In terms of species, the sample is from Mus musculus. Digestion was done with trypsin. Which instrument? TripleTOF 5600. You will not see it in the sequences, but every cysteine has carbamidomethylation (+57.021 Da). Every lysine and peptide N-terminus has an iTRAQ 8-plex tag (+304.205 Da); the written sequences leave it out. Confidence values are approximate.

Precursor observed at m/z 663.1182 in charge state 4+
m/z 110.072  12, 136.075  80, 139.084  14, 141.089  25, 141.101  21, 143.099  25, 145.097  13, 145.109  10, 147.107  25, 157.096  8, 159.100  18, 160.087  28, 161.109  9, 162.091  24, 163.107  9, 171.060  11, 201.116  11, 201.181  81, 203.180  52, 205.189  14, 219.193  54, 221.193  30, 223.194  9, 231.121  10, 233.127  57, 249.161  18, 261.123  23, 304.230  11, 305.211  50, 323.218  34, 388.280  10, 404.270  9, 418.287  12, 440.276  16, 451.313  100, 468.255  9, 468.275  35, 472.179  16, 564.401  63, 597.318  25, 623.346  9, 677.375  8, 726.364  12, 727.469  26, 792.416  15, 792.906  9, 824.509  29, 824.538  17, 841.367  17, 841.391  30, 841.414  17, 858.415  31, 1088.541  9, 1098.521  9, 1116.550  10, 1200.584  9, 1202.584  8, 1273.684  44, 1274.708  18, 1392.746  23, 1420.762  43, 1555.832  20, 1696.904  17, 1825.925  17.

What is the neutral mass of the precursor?
The calculation (m/z − 1.00728) × 4 returns 2648.444 Da.

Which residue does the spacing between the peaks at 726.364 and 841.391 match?
It works out to 115.027, which fits aspartate (D) (residue mass 115.027).

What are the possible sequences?
YEEDKFYLEPYLK
Confidence: 99%
Lower-ranked matches: none found

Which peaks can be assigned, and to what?
136.08: imm Y | 305.21: cleaved tag | 440.28: a1 | 451.31: y1 | 468.28: b1 | 564.40: y2 | 597.32: b2 | 677.38: int EDK | 726.36: b3 | 727.47: y3 | 792.42: b7^2 | 824.51: y4 | 841.39: b4 | 1273.68: b5 | 1420.76: b6 | 1696.90: b8 | 1825.93: b9

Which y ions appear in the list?
y1, y2, y3 and y4.

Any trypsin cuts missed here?
Number missed: 1, directly after K5.

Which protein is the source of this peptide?
Cytochrome b-c1 complex subunit 7 (Uqcrb, Q9D855), residues 84 to 96.

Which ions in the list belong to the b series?
b1, b2, b3, b4, b5, b6, b7, b8 and b9.